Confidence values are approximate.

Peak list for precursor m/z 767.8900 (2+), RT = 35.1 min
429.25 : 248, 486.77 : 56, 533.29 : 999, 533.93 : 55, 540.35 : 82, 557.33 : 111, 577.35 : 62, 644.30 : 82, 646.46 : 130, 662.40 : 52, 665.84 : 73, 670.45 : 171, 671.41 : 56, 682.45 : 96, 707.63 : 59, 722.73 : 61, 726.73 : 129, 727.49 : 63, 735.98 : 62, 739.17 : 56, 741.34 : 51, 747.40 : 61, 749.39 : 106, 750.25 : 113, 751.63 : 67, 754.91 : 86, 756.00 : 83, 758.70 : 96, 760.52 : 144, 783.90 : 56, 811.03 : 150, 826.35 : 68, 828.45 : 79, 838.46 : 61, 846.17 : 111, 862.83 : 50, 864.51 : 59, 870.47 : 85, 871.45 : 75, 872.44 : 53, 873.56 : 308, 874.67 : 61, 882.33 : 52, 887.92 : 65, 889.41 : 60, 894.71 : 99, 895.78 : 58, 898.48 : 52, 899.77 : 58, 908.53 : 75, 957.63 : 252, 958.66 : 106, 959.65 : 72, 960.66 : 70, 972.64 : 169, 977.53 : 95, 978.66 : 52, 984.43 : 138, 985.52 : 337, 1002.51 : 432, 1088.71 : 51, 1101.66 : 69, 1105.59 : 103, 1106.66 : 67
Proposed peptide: GM[Oxidation]QTEVLNIPGFGR
Certainty: very high, 99%
Elemental formula: C66H107N19O21S
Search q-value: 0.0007
Protein: Chaperone protein DnaJ (dnaJ, Q601X8)
Position in protein: 176-189
Organism: Mesomycoplasma hyopneumoniae
Observed mass: 1533.765 Da
Residues whose order the peaks leave open: G1-T4, P10-R14
Marked peaks:
533.29,y5
646.46,y6
760.52,y7
873.56,y8
972.64,y9
1101.66,y10
662.40,b6
889.41,b8
1002.51,b9
644.30,b6-H2O
985.52,b9-NH3
747.40,a7
874.67,y8 isotope

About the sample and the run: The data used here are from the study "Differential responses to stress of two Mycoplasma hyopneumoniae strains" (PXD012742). Species in the dataset: Mesomycoplasma hyopneumoniae J and Mesomycoplasma hyopneumoniae 7448. Conditions of this sample: strain: 7448; treatment: control (no stress). Proteolysis: trypsin. The spectra come from LTQ Orbitrap Elite, and fragmentation was by CID. Fragment masses are of low resolution, good to about 0.5 m/z.